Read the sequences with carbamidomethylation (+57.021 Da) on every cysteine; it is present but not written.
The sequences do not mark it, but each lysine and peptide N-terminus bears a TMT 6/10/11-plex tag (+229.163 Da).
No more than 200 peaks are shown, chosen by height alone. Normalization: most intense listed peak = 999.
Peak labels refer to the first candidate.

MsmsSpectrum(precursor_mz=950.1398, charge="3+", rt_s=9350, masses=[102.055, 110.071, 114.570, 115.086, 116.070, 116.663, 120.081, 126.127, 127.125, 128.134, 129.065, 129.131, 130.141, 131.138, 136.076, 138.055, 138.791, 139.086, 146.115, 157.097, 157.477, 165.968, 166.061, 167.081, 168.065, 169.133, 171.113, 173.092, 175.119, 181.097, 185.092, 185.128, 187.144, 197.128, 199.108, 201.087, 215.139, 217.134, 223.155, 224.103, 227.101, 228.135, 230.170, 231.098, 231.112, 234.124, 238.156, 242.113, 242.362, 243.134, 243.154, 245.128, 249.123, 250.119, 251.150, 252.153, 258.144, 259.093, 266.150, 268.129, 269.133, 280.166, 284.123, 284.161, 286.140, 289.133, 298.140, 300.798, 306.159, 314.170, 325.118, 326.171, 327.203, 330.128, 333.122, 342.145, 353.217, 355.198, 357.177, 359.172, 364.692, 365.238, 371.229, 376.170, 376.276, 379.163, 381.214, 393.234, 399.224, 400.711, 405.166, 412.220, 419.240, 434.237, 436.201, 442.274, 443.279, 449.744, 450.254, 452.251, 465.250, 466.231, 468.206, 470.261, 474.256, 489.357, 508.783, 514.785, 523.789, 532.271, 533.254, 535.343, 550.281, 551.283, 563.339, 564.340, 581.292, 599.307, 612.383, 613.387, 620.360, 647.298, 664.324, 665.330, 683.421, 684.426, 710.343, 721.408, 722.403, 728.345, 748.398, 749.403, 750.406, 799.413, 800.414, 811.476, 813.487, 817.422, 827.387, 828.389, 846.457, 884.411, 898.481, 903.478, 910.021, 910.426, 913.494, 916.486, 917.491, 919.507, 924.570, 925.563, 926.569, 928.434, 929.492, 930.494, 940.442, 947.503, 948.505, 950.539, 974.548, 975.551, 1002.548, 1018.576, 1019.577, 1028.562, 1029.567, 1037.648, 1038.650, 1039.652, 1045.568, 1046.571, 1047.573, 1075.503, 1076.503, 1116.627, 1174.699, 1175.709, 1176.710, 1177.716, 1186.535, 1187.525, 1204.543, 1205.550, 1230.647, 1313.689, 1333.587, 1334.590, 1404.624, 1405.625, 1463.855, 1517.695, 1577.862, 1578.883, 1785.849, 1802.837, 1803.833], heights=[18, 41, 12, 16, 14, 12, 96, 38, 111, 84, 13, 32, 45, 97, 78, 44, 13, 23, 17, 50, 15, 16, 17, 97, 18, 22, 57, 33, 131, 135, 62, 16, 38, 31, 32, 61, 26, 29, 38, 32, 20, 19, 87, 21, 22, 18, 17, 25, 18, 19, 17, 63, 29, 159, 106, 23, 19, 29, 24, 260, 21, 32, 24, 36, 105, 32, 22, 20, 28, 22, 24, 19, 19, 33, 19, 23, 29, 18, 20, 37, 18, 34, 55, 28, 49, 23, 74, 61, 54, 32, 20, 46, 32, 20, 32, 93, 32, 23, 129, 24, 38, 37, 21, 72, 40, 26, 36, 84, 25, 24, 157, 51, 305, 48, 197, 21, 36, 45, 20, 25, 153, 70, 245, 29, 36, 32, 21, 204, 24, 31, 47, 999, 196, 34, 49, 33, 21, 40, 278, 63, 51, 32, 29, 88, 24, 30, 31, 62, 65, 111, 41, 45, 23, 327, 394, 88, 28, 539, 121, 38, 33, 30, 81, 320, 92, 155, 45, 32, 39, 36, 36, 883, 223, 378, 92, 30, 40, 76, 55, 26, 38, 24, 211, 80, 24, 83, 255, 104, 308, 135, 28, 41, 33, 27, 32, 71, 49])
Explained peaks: 175.119: y1, 306.159: y2, 550.281: y4, 664.324: y5, 827.387: y6, 928.434: y7, 1075.503: y8, 1204.543: y9, 1333.587: y10, 1404.624: y11, 1517.695: y12, 1802.837: y15, 393.234: b1, 450.254: b2, 563.339: b3, 620.360: b4, 749.403: b5, 846.457: b6, 947.503: b7, 1046.571: b8, 1230.647: b10, 289.133: y2-NH3, 436.201: y3-NH3, 532.271: y4-H2O, 533.254: y4-NH3, 647.298: y5-NH3, 910.426: y7-H2O, 1186.535: y9-H2O, 929.492: b7-H2O, 1028.562: b8-H2O, 1313.689: b11-H2O, 365.238: a1, 535.343: a3, 721.408: a5, 919.507: a7, 1018.576: a8, 157.097: internal PS-CO, 167.081: internal PS-H2O, 169.133: internal VP-CO, 171.113: internal GI, 173.092: internal AE-CO, 181.097: internal PT-H2O, 185.092: internal PS, 185.128: internal IA, 187.144: internal TI-CO, 197.128: internal VP, 199.108: internal PT, 201.087: internal AE, 215.139: internal TI, 217.134: internal PF-CO, 227.101: internal EP, 228.135: internal GIG, 231.098: internal EE-CO, 231.112: internal FT-H2O, 245.128: internal PF, 249.123: internal FT, 259.093: internal EE, 266.150: internal VPS-H2O, 268.129: internal PST-H2O, 284.123: internal GEP, 284.161: internal VPS, 286.140: internal PST, 314.170: internal IAE, 330.128: internal AEE, 357.177: internal GIGE, 359.172: internal NPF, 376.170: internal PFM, 379.163: internal TYN, 399.224: internal PSTI, 470.261: internal PSTIA, 599.307: internal PSTIAE, 102.055: immonium E, 120.081: immonium F, 136.076: immonium Y, 230.170: tag ion, 126.127: reporter, 127.125: reporter, 128.134: reporter, 129.131: reporter, 130.141: reporter, 131.138: reporter, 269.133: internal PST-H2O M+1, 551.283: y4 M+1, 564.340: b3 M+1, 665.330: y5 M+1, 750.406: b5 M+1, 828.389: y6 M+1, 930.494: b7-H2O M+1, 948.505: b7 M+1, 1019.577: a8 M+1, 1029.567: b8-H2O M+1, 1047.573: b8 M+1, 1076.503: y8 M+1, 1205.550: y9 M+1, 1334.590: y10 M+1, 1405.625: y11 M+1, 1803.833: y15 M+1
Suggested sequence: YGIGEPTVPSTIAEEFTYNPFMR, probability 0.99
PTMs: only the fixed ones
Molecular formula: C128[13C]4H195N28[15N]O39S
Precursor error: -0.6 ppm
Intensity explained: 76%
Source protein: Hydroxyacylglutathione hydrolase, mitochondrial (IGFALS, A0ABI7WDT4)
Location: 253-275
Protein's organism: Felis catus
Stretches of unproven order: P9-S10, P20-F21

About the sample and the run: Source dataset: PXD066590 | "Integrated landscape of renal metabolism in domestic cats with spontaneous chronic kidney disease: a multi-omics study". organism=Felis catus. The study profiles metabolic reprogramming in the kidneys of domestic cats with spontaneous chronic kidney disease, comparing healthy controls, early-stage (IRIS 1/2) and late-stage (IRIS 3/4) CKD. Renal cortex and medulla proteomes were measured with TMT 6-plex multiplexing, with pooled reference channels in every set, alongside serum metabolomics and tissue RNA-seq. Recorded for this sample: material: kidney medulla. Proteins were cut into peptides with trypsin. Instrument = Orbitrap Fusion Lumos.